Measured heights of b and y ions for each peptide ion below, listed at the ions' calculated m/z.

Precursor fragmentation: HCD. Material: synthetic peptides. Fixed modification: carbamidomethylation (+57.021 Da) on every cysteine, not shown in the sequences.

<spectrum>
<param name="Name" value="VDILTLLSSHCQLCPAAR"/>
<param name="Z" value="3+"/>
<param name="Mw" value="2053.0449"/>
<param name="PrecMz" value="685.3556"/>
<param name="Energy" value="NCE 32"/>
<peak_mz>175.12 215.10 328.19 414.25 441.27 556.76 574.28 600.27 643.79 687.36 700.33 756.87 807.40 815.42 863.94 920.48 975.45 978.00 1112.51 1199.54 1286.57 1399.66</peak_mz>
<y>17 27 42 39 7 33 26 19 41 15 39 30 100 18 53 16 32 11 13 11 21 8</y>
<label>"y1" "b2" "b3" "y4" "b4" "y9++" "y5" "y10++" "y11++" "y6" "y12++" "y13++" "y14++" "y7" "y15++" "y16++" "y8" "y17++" "y9" "y10" "y11" "y12"</label>
</spectrum>

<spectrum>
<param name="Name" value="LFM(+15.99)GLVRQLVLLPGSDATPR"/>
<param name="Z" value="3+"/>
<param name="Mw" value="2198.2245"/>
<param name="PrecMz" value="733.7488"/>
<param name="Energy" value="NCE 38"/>
<peak_mz>175.12 261.16 272.17 400.70 408.20 444.26 481.27 537.81 559.28 646.32 703.34 800.39 833.47 913.47 1026.56 1074.61 1173.68</peak_mz>
<y>27 14 16 23 5 33 11 10 7 5 28 100 5 15 9 9 10</y>
<label>"y1" "b2" "y2" "y8++" "b3" "y4" "b8++" "b9++" "y5" "y6" "y7" "y8" "b7" "y9" "y10" "b9" "b10"</label>
</spectrum>

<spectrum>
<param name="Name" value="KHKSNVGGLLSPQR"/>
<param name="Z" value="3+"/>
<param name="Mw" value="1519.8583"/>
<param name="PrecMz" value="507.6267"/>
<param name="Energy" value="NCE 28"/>
<peak_mz>175.12 200.62 244.13 266.16 298.17 300.68 303.18 347.70 357.22 376.21 394.26 400.23 404.72 461.27 463.77 481.29 487.26 517.81 561.32 595.33 600.35 628.36 673.88 694.40 696.89 713.43 751.42 770.45 808.44 827.47 921.53 1034.61 1127.62</peak_mz>
<y>7 10 6 10 1 5 1 34 2 19 1 44 16 74 2 1 100 44 17 3 77 12 1 6 50 9 4 22 8 32 12 3 4</y>
<label>"y1" "y3++" "y4++" "b2" "b5++" "y5++" "y2" "b6++" "y6++" "b7++" "b3" "y3" "b8++" "b9++" "y9++" "b4" "y4" "b10++" "b11++" "b5" "y5" "y12++" "b13++" "b6" "y13++" "y6" "b7" "y7" "b8" "y8" "b9" "b10" "y11"</label>
</spectrum>

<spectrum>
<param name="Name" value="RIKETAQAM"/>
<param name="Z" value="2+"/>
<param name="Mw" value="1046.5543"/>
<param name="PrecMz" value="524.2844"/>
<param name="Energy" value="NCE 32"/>
<peak_mz>150.06 221.10 270.19 314.69 349.15 350.21 398.29 414.24 449.76 527.33 628.38 699.41 827.47 898.51</peak_mz>
<y>100 64 24 9 9 22 19 42 44 29 26 76 92 23</y>
<label>"y1" "y2" "b2" "b5++" "y3" "b6++" "b3" "b7++" "b8++" "b4" "b5" "b6" "b7" "b8"</label>
</spectrum>

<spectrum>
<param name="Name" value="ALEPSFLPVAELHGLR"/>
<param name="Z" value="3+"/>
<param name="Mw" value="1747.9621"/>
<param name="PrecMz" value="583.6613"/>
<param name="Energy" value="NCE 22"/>
<peak_mz>175.12 185.13 241.65 288.20 298.19 314.17 345.22 362.71 398.23 411.22 447.76 482.28 496.29 498.26 552.83 595.37 626.36 645.32 669.88 718.41 724.41 758.41 782.93 795.45 839.47 894.52 954.53 991.57 1104.65 1251.72</peak_mz>
<y>1 47 1 1 1 21 1 1 1 1 1 1 27 1 10 1 4 1 6 100 1 1 13 1 1 1 1 9 1 1</y>
<label>"y1" "b2" "y4++" "y2" "y5++" "b3" "y3" "y6++" "y7++" "b4" "y8++" "y4" "y9++" "b5" "y10++" "y5" "y11++" "b6" "y12++" "y13++" "y6" "b7" "y14++" "y7" "y15++" "y8" "b9" "y9" "y10" "y11"</label>
</spectrum>